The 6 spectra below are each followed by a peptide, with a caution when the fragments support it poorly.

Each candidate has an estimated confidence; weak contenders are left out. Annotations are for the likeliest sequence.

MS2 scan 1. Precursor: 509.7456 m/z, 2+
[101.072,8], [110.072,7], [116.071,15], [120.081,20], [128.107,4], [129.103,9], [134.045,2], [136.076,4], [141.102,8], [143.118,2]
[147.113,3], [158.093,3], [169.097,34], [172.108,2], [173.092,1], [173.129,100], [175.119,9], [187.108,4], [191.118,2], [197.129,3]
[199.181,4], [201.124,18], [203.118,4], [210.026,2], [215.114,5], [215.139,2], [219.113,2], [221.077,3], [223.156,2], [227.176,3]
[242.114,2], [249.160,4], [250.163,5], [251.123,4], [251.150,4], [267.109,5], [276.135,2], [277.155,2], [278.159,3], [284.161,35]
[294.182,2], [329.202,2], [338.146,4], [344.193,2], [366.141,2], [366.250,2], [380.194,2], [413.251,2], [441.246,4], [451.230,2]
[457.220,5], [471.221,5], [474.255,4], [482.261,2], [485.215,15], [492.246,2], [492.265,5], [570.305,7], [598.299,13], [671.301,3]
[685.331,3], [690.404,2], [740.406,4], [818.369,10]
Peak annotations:
  134.045 y1 +D
  221.077 y2 +S
  471.221 y4 +HI
  671.301 y6 +AE
  818.369 y7 +F
  201.124 b2 +TV
  685.331 b6
  173.129 a2
  338.146 internal AEH
  380.194 internal EHI
  451.230 internal AEHI
  485.215 internal FAEH
  110.072 imm(H)
  120.081 imm(F)
Peptide call: TVFAEHISD
Chance of being right: 0.75
Runners-up: other, probability 0.25

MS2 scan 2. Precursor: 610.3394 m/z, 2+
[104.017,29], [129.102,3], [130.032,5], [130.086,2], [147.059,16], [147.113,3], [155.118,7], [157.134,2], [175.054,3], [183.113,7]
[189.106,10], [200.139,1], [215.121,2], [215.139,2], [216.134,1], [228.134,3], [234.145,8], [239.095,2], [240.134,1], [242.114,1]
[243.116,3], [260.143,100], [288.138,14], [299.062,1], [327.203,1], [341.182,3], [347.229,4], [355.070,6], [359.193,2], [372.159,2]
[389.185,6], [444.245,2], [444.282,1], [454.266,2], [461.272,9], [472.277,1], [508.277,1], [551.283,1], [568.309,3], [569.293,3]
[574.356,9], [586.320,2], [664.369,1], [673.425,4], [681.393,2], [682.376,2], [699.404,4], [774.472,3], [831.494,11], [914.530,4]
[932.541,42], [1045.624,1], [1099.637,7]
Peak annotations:
  147.113 y1 +K
  234.145 y2 +S
  347.229 y3 +I
  461.272 y4 +N
  574.356 y5 +L
  673.425 y6 +V
  774.472 y7 +T
  831.494 y8 +G
  932.541 y9 +T
  1045.624 y10 +I
  288.138 b2 +C[+71.0371]I
  389.185 b3 +T
  129.102 y1-H2O
  130.086 y1-NH3
  216.134 y2-H2O
  444.245 y4-NH3
  914.530 y9-H2O
  147.059 a1
  260.143 a2
  200.139 internal LN-CO
  215.139 internal IT
  228.134 internal LN
  327.203 internal VLN
  359.193 internal TGTV
Peptide call: C[+71.0371]ITGTVLNISK
Chance of being right: 0.90
Organism: Mus musculus
Order taken from the database: none

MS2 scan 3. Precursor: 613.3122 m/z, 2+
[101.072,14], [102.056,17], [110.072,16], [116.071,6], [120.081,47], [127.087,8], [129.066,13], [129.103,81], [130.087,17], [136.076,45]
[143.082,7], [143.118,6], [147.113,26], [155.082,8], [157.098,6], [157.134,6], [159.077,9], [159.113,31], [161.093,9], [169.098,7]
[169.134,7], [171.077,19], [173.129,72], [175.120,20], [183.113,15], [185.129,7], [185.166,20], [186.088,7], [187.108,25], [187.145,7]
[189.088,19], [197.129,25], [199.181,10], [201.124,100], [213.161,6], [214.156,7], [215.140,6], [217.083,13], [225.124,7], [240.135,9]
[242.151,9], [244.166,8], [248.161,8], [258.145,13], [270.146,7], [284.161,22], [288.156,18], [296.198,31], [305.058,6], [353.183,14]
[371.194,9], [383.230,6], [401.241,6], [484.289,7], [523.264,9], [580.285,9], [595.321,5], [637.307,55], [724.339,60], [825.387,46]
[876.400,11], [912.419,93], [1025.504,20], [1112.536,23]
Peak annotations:
  523.264 y4
  580.285 y5 +G
  637.307 y6 +G
  724.339 y7 +S
  825.387 y8 +T
  912.419 y9 +S
  1025.504 y10 +I
  1112.536 y11 +S
  201.124 b2 +IS
  401.241 b4 +IS
  183.113 b2-H2O
  296.198 b3-H2O
  383.230 b4-H2O
  173.129 a2
  161.093 internal ST-CO
  171.077 internal ST-H2O
  189.088 internal ST
  270.146 internal SIS-H2O
  288.156 internal SIS
  120.081 imm(F)
Peptide call: ISISTSGGSFRN
Chance of being right: 0.99
Organism: Homo sapiens
Order taken from the database: S9-N12

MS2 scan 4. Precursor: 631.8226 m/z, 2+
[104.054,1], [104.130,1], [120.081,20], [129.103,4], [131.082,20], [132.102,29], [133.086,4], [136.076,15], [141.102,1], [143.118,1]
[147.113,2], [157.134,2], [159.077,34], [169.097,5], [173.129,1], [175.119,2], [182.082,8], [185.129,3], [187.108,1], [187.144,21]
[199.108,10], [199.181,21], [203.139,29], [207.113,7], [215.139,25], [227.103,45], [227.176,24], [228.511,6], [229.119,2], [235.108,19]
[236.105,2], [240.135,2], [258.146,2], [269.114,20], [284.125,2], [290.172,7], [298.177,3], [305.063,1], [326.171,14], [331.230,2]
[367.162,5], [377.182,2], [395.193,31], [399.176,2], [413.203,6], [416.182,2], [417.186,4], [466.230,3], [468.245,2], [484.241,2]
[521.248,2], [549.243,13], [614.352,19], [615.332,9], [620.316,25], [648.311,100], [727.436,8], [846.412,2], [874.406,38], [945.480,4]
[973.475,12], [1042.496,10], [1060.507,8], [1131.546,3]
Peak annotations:
  132.102 y1 +L
  203.139 y2 +A
  290.172 y3 +S
  615.332 y6 +PEV
  549.243 b4
  648.311 b5 +V
  874.406 b7 +PE
  973.475 b8 +V
  1060.507 b9 +S
  1131.546 b10 +A
  185.129 y2-H2O
  1042.496 b9-H2O
  521.248 a4
  620.316 a5
  846.412 a7
  945.480 a8
  240.135 internal VSA-H2O
  258.146 internal VSA
  326.171 internal VPE
  377.182 internal NYV
  413.203 internal PEVS
  484.241 internal PEVSA
  136.076 imm(Y)
Peptide call: RDNYVPEVSAL
Chance of being right: 0.99
Organism: Mus musculus
Order taken from the database: R1-Y4, P6-E7

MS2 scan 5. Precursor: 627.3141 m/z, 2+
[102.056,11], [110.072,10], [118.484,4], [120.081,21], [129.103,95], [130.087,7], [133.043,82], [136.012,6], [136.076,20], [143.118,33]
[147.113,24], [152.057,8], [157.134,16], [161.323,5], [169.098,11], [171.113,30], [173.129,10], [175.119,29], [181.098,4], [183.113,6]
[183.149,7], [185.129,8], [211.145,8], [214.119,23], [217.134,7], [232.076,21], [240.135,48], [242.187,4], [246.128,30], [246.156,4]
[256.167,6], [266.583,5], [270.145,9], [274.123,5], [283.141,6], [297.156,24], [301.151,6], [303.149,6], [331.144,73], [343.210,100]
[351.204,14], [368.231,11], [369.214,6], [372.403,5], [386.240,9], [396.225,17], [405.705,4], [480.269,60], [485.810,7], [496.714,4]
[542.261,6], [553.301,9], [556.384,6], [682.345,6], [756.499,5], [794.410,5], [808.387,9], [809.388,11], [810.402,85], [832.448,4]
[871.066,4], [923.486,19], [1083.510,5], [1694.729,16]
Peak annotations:
  175.119 y1 +R
  246.156 y2 +A
  343.210 y3 +P
  480.269 y4 +H
  682.345 y5 +W[+15.9949]
  810.402 y7 +GA
  405.705 y7++
  923.486 y8 +I
  1083.510 y9 +C[+57.0215]
  542.261 y9++
  171.113 b2 +VA
  331.144 b3 +C[+57.0215]
  143.118 a2
  303.149 a3
  169.098 internal PA
  232.076 internal AC[+57.0215]
  246.128 internal C[+57.0215]I-CO
  274.123 internal C[+57.0215]I
  110.072 imm(H)
  133.043 imm(C(cam))
Peptide call: VAC[+57.0215]IGAW[+15.9949]HPAR
Chance of being right: 0.75
Runners-up: other, probability 0.25

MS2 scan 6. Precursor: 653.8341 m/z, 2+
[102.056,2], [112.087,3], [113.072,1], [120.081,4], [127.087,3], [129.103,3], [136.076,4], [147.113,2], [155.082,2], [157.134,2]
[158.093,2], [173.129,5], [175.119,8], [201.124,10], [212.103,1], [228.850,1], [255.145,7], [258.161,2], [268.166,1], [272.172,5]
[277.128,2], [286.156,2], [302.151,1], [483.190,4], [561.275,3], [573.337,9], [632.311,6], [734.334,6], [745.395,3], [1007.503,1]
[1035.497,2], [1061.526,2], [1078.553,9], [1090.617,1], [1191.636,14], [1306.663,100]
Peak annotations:
  175.119 y1 +R
  272.172 y2 +P
  573.337 y5 +TTV
  1078.553 y10
  1191.636 y11 +I
  734.334 b7
  1035.497 b10 +TTV
  158.093 y1-NH3
  255.145 y2-NH3
  1061.526 y10-NH3
  201.124 a2
  1007.503 a10
  1306.663 precursor
  268.166 internal IPG
  112.087 imm(R-NH3)
Peptide call: DIPGLTDTTVPR with a sodium ion in place of a proton (+21.982 Da); the site is not settled
Chance of being right: 0.40
Runners-up: other, probability 0.60

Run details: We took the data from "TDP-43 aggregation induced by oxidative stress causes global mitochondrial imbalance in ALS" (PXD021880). The sample originates from Mus musculus. Digest: trypsin. Instrument = Q Exactive HF. Peaks come from MaxQuant's processed lists, in which most multiply charged fragments are given as 1+.